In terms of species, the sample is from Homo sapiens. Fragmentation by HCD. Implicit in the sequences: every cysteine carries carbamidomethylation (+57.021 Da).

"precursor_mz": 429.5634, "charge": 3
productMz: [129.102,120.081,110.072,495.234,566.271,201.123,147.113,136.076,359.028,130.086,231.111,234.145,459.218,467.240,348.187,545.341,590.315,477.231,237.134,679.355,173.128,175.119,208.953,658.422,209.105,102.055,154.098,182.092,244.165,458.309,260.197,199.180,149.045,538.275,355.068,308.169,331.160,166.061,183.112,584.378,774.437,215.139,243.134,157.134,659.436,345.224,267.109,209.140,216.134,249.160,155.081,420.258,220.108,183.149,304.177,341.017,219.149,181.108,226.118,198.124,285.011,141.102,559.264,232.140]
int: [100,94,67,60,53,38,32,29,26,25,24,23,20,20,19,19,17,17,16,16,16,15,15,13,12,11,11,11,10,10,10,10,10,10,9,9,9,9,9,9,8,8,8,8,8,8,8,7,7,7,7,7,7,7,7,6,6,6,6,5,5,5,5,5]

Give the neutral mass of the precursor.
(m/z − 1.00728) × 3 = 1285.668 Da.

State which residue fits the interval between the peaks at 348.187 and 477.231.
The difference is 129.044, which corresponds to glutamate (E), residue mass 129.043.

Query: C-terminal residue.
Lysine (K).

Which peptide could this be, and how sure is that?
{"EFVHALLENSK": 0.99}

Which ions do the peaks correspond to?
147.113 -> y1; 234.145 -> y2; 348.187 -> y3; 477.231 -> y4; 590.315 -> y5; 774.437 -> y7; 129.102 -> y1-H2O; 130.086 -> y1-NH3; 216.134 -> y2-H2O; 331.160 -> y3-NH3; 459.218 -> y4-H2O; 495.234 -> b4-H2O; 566.271 -> b5-H2O; 679.355 -> b6-H2O; 102.055 -> a1; 181.108 -> int. HA-CO; 209.105 -> int. HA; 209.140 -> int. VH-CO; 215.139 -> int. LE-CO; 237.134 -> int. VH; 243.134 -> int. LE; 308.169 -> int. VHA; 110.072 -> imm. H; 120.081 -> imm. F